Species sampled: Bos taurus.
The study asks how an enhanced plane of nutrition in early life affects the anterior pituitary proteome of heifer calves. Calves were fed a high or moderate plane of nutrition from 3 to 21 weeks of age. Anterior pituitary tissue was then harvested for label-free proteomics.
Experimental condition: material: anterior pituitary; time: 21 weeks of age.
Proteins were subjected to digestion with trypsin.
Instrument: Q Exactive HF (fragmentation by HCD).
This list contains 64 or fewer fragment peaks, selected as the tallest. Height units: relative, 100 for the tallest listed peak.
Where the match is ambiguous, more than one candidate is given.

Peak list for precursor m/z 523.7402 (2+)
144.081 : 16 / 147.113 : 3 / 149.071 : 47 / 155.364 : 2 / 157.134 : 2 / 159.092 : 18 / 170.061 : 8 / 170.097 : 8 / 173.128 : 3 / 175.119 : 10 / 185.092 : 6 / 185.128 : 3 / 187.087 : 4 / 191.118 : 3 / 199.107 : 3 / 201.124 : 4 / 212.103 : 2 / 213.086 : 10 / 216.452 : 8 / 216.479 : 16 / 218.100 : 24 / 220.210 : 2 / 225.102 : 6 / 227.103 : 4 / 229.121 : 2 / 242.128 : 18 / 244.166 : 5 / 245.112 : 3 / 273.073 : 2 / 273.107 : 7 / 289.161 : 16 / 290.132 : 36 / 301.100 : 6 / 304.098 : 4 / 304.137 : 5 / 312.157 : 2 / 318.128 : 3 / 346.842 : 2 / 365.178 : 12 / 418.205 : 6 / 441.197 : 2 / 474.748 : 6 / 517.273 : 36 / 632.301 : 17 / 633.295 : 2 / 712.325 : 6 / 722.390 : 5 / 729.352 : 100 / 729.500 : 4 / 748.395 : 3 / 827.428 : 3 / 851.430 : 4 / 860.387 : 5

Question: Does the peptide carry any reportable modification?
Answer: No modifications to list.

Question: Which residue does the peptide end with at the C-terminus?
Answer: R, that is, arginine.

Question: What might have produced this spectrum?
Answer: WMPDVENR - 99%

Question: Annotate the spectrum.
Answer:
- y6, 729.352
- y4, 517.273
- a2, 290.132
- immonium W, 159.092
- y5, 632.301
- y2, 289.161
- y6²⁺, 365.178
- PD internal, 213.086
- y1, 175.119
- PD-CO internal, 185.092
- y3, 418.205
- y6-NH3, 712.325
- y7, 860.387
- VE-CO internal, 201.124
- b2, 318.128
- PDV internal, 312.157
- VE internal, 229.121
- PDVE internal, 441.197

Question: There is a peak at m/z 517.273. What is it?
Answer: mz=517.273; ion=y4; description=the last 4 residues (VENR), charge 1+

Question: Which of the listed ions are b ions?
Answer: b2.

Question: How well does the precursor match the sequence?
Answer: By calculation the m/z is 523.7398, which means an error of +0.7 ppm.